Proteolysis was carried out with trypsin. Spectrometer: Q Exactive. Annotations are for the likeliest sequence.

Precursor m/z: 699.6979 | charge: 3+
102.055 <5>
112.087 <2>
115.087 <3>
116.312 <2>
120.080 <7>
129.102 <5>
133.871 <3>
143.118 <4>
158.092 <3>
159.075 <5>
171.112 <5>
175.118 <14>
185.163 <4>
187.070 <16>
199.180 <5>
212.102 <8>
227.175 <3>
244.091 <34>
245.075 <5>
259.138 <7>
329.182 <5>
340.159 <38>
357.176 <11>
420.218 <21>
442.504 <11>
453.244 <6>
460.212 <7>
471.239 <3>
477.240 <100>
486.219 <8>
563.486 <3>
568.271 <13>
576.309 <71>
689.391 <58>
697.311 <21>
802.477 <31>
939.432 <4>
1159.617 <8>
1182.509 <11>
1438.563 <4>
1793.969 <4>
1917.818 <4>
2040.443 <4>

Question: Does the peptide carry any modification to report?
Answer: Nope.

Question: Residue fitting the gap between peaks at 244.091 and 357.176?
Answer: They sit 113.085 apart, and that matches leucine or isoleucine (L/I) (residue mass 113.084).

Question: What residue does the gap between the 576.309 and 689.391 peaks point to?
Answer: The difference is 113.082, which corresponds to leucine or isoleucine (L/I), residue mass 113.084.

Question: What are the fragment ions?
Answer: 102.055 [immonium E] | 112.087 [immonium R-NH3] | 143.118 [int GL-CO] | 158.092 [y1-NH3] | 159.075 [a2] | 171.112 [int GL] | 175.118 [y1] | 187.070 [b2] | 199.180 [int IL-CO] | 212.102 [int PN] | 227.175 [int IL] | 244.091 [b3] | 245.075 [int DE] | 259.138 [y2-NH3] | 329.182 [a4] | 340.159 [int PNQ] | 357.176 [b4] | 420.218 [y4] | 453.244 [int PNQI] | 460.212 [y5-NH3] | 477.240 [y5] | 486.219 [b5] | 568.271 [int PNQID] | 576.309 [y6] | 689.391 [y7] | 697.311 [b7] | 802.477 [y8] | 1159.617 [y11] | 1182.509 [b11]

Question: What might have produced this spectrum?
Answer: DAGLEPNQIDEILLVGGSTR [0.99]

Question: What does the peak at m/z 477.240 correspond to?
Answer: The identity of the m/z 477.240 peak is y5: the last 5 residues (GGSTR), charge 1+.

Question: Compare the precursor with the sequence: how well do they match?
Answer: That is an error of -1.5 ppm, since the calculated m/z is 699.6989.